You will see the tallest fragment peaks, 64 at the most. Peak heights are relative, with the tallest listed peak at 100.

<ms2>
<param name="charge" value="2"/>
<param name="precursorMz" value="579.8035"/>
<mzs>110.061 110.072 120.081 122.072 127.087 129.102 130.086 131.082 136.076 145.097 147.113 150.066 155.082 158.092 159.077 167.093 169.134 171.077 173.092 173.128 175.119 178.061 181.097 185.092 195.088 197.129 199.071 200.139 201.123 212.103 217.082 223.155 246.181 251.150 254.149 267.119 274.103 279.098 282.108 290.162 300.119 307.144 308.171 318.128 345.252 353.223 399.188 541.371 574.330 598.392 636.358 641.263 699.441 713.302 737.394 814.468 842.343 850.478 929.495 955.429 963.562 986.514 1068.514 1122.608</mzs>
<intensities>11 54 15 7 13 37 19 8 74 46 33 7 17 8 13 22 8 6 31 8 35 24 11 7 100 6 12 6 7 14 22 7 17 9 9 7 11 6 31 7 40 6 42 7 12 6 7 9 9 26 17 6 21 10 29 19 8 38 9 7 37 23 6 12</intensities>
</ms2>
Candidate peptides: {"ATGDN[+0.9840]TGPVVVK": "99%"}
Elemental formula: C49H83N13O19 | Theoretical neutral mass: 1157.5928 Da | Error: -0.3 ppm | Backbone bonds with an ion: 9 of 11 | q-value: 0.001 | Taxon: Spodoptera frugiperda | Precursor neutral mass: 1157.592 Da | Residues whose order the peaks leave open: A1-T2, P8-V9
Fragment annotation: 145.097 -> a2; 129.102 -> y1-H2O; 147.113 -> y1; 173.092 -> b2; 598.392 -> y6; 986.514 -> y10; 699.441 -> y7; 130.086 -> y1-NH3; 814.468 -> y8; 246.181 -> y2; 155.082 -> b2-H2O; 212.103 -> b3-H2O; 345.252 -> y3; 274.103 -> internal-TGD; 541.371 -> y5; 254.149 -> internal-GPV; 929.495 -> y9

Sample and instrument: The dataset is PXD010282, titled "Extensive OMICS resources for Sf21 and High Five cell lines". Species in the dataset: Spodoptera frugiperda and Trichoplusia ni. Sample details: strain: Sf21; material: cells; extract: tryptic peptides, high pH reversed-phase prefractionated; method: MaxQuant Andromeda peak list, HCD FTMS. enzyme=trypsin. The peak lists were processed by MaxQuant, which moves fragments of known charge to their 1+ m/z.